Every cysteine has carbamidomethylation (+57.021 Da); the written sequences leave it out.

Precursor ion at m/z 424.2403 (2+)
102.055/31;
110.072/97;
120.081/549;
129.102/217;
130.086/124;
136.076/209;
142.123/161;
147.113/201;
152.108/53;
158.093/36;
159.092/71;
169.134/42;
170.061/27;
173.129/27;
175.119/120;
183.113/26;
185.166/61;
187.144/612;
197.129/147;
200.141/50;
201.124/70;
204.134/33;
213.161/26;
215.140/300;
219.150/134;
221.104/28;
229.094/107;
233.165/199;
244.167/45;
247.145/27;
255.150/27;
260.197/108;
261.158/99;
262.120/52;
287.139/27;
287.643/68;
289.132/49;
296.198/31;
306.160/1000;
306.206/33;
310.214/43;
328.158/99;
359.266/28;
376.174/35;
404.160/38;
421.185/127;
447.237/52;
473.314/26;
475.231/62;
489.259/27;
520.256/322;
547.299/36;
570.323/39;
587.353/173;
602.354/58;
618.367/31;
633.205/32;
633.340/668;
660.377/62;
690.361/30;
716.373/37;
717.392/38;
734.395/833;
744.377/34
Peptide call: ITIVDMR 99%
PTMs: none
Formula: C36H66N10O11S
Theoretical neutral mass: 846.4633 Da
Precursor error: +3.2 ppm
Intensity explained: 54%
Order not fixed by the main ion series: none
Fragment matches: y1 +R = 175.119, y2 +M = 306.160, y3 +D = 421.185, y4 +V = 520.256, y5 +I = 633.340, y6 +T = 734.395, b2 +IT = 215.140, y1-NH3 = 158.093, y2-NH3 = 289.132, y3-NH3 = 404.160, y6-H2O = 716.373, b2-H2O = 197.129, b3-H2O = 310.214, a2 = 187.144, IV-CO internal = 185.166, IV internal = 213.161

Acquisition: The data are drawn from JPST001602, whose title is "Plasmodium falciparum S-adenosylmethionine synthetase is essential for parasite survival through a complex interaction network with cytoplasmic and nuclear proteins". Conditions of this sample: organism: Plasmodium falciparum; strain: NF54; extract: streptavidin pull-down of biotinylated proteins; method: nanoLC-MS/MS Orbitrap Exploris 480 DDA positive mode. Protein digestion was performed with trypsin. The fragmentation method was HCD.